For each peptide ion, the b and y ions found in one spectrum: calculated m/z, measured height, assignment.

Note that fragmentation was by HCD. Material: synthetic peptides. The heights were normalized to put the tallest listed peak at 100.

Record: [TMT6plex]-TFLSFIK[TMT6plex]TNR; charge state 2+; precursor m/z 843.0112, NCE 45
175.119 / 58 y1
289.162 / 10 y2
331.218 / 100 b1
390.210 / 12 y3
478.286 / 66 b2
591.370 / 45 b3
648.410 / 4 b7 2+
678.402 / 56 b4
747.467 / 9 y4
825.471 / 36 b5
860.552 / 8 y5
938.555 / 28 b6
1007.620 / 11 y6
1094.652 / 19 y7
1207.736 / 12 y8
1354.804 / 19 y9
1510.903 / 14 b9

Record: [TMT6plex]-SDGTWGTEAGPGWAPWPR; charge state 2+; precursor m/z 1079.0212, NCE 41
175.119 / 20 y1
272.172 / 42 y2
317.202 / 27 b1
432.229 / 100 b2
458.251 / 4 y3
489.251 / 31 b3
512.262 / 7 y9 2+
555.304 / 66 y4
590.298 / 53 b4
626.341 / 24 y5
776.378 / 28 b5
812.420 / 11 y6
833.399 / 29 b6
869.442 / 7 y7
934.447 / 22 b7
966.494 / 29 y8
1023.516 / 33 y9
1063.489 / 50 b8
1094.553 / 58 y10
1134.526 / 30 b9
1191.548 / 33 b10
1223.596 / 19 y11
1324.643 / 12 y12
1345.622 / 22 b12
1381.665 / 37 y13
1567.744 / 19 y14
1668.792 / 6 y15
1725.813 / 36 y16

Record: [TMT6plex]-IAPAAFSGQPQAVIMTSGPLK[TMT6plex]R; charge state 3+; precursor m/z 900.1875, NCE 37
175.119 / 23 y1
343.254 / 74 b1
371.760 / 2 y4 2+
400.271 / 6 y5 2+
414.291 / 89 b2
443.787 / 4 y6 2+
494.311 / 6 y7 2+
511.344 / 4 b3
532.377 / 4 y2
559.831 / 8 y8 2+
582.381 / 28 b4
616.373 / 13 y9 2+
653.418 / 77 b5
665.908 / 11 y10 2+
701.426 / 8 y11 2+
742.514 / 8 y4
765.455 / 2 y12 2+
799.535 / 13 y5
800.487 / 47 b6
813.982 / 70 y13 2+
878.011 / 2 y14 2+
886.567 / 23 y6
887.519 / 25 b7
906.522 / 8 y15 2+
944.540 / 30 b8
950.038 / 9 y16 2+
987.615 / 36 y7
1023.572 / 8 y17 2+
1059.091 / 6 y18 2+
1072.599 / 100 b9
1094.609 / 2 y19 2+
1118.655 / 57 y8
1143.135 / 26 y20 2+
1169.652 / 2 b10
1178.654 / 13 y21 2+
1231.739 / 60 y9
1297.710 / 4 b11
1330.808 / 26 y10
1368.747 / 4 b12
1401.845 / 25 y11
1467.816 / 2 b13
1529.903 / 8 y12
1626.956 / 47 y13
1812.036 / 2 y15
1900.020 / 2 b17

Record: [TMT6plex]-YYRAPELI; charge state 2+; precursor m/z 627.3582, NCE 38
132.102 / 14 y1
245.186 / 18 y2
392.221 / 13 b4 2+
393.234 / 19 b1
440.748 / 3 b5 2+
471.281 / 13 y4
505.269 / 100 b6 2+
542.318 / 5 y5
556.297 / 14 b2
561.811 / 29 b7 2+
698.420 / 4 y6
712.398 / 7 b3
783.435 / 2 b4
861.483 / 12 y7
1009.530 / 11 b6

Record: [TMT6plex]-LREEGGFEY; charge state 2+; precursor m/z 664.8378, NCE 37
182.081 / 75 y1
343.254 / 16 b1
379.224 / 42 b4 2+
407.735 / 9 b5 2+
436.245 / 62 b6 2+
499.355 / 11 b2
509.780 / 53 b7 2+
574.301 / 100 b8 2+
628.398 / 9 b3
757.441 / 18 b4
814.462 / 16 b5
871.484 / 71 b6
986.421 / 9 y8
1018.552 / 47 b7
1147.594 / 29 b8

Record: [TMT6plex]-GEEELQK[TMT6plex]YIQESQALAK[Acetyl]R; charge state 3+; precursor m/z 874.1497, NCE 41
175.119 / 100 y1
287.192 / 22 b1
345.224 / 14 y2
416.234 / 40 b2
529.346 / 17 y4
545.277 / 44 b3
600.383 / 21 y5
636.864 / 64 b7 2+
674.319 / 90 b4
718.395 / 50 b8 2+
728.441 / 14 y6
774.937 / 22 b9 2+
787.404 / 38 b5
815.473 / 46 y7
838.967 / 19 b10 2+
903.488 / 11 b11 2+
915.462 / 45 b6
944.516 / 18 y8
947.004 / 7 b12 2+
974.065 / 4 y14 2+
1011.033 / 9 b13 2+
1046.552 / 5 b14 2+
1072.575 / 25 y9
1185.659 / 23 y10
1348.722 / 17 y11

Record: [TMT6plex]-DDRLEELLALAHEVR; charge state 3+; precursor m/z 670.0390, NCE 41
175.119 / 75 y1
270.648 / 12 y4 2+
274.187 / 100 y2
306.167 / 4 y5 2+
308.666 / 24 b3 2+
345.197 / 29 b1
362.709 / 3 y6 2+
365.208 / 5 b4 2+
403.230 / 12 y3
429.730 / 24 b5 2+
460.224 / 24 b2
494.251 / 50 b6 2+
540.289 / 21 y4
550.793 / 34 b7 2+
607.335 / 48 b8 2+
611.326 / 36 y5
616.325 / 4 b3
642.854 / 79 b9 2+
699.396 / 42 b10 2+
724.410 / 26 y6
734.914 / 30 b11 2+
774.946 / 6 y13 2+
795.447 / 42 y7
803.444 / 4 b12 2+
832.460 / 11 y14 2+
858.452 / 5 b5
908.531 / 20 y8
917.499 / 3 b14 2+
987.494 / 8 b6
1021.615 / 12 y9
1100.578 / 5 b7
1150.658 / 5 y10
1213.663 / 4 b8
1279.700 / 3 y11
1284.700 / 4 b9

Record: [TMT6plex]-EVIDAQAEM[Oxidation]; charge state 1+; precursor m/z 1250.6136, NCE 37
166.053 / 2 y1
359.213 / 53 b1
458.281 / 52 b2
571.365 / 21 b3
686.392 / 100 b4
757.429 / 28 b5
885.488 / 26 b6
956.525 / 14 b7
1085.568 / 3 b8